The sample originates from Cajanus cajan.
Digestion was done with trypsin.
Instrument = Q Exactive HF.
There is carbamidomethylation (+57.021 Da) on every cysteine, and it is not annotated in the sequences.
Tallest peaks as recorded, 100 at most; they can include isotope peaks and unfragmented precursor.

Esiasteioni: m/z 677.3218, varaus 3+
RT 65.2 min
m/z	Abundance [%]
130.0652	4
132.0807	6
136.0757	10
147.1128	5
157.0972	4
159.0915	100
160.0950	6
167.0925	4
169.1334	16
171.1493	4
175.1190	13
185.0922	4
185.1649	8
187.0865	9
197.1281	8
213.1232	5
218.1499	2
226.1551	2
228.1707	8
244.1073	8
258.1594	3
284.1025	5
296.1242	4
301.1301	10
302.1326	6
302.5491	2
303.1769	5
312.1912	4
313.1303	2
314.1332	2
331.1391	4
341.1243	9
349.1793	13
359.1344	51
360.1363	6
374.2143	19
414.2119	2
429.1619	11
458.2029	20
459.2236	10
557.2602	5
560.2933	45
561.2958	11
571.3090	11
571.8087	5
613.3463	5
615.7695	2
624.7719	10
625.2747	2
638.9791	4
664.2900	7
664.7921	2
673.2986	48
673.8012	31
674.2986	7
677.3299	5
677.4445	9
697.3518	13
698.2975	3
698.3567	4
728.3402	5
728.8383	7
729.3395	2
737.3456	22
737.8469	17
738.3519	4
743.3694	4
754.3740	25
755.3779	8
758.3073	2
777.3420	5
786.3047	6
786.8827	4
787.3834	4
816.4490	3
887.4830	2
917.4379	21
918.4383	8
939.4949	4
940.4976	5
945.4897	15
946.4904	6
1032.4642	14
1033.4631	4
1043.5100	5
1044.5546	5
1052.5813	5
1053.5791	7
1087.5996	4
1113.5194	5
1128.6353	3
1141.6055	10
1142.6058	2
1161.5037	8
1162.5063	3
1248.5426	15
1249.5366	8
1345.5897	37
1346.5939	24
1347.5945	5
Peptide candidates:
1. DGWVVKPSEDYGHWAQR, 99%
Modified residues: none; Elemental formula: C92H128N26O27; Intensity explained: 76%; Protein match: Early nodulin-like protein 2 (KK1_033939, A0A151RPU7); Residues: 38-54; Species: Cajanus cajan; Observed mass: 2028.944 Da; Order taken from the database: G2-W3
Peak annotations:
175.12,y1 +R
303.18,y2 +Q
374.21,y3 +A
560.29,y4 +W
697.35,y5 +H
349.18,y5++
754.37,y6 +G
917.44,y7 +Y
459.22,y7++
1032.46,y8 +D
1161.50,y9 +E
1248.54,y10 +S
624.77,y10++
1345.59,y11 +P
673.30,y11++
737.35,y12++ +K
786.88,y13++ +V
638.98,y16+++ +GWV
359.13,b3 +DGW
458.20,b4 +V
1113.52,b10
557.26,b10++
615.77,y10-H2O++
664.29,y11-H2O++
728.34,y12-H2O++
728.84,y12-NH3++
341.12,b3-H2O
331.14,a3
157.10,internal-PS-CO
185.09,internal-PS
226.16,internal-KP
228.17,internal-VK
244.11,internal-GW
296.12,internal-PSE-H2O
314.13,internal-PSE
429.16,internal-PSED
136.08,imm Y
159.09,imm W
160.10,imm W isotope
360.14,b3 isotope
561.30,y4 isotope
625.27,y10++ isotope
664.79,y11-H2O++ isotope
673.80,y11++ isotope
674.30,y11++ 2nd isotope
698.36,y5 isotope
729.34,y12-NH3++ isotope
737.85,y12++ isotope
738.35,y12++ 2nd isotope
755.38,y6 isotope
787.38,y13++ isotope
918.44,y7 isotope
1033.46,y8 isotope
1162.51,y9 isotope
1249.54,y10 isotope
1346.59,y11 isotope
1347.59,y11 2nd isotope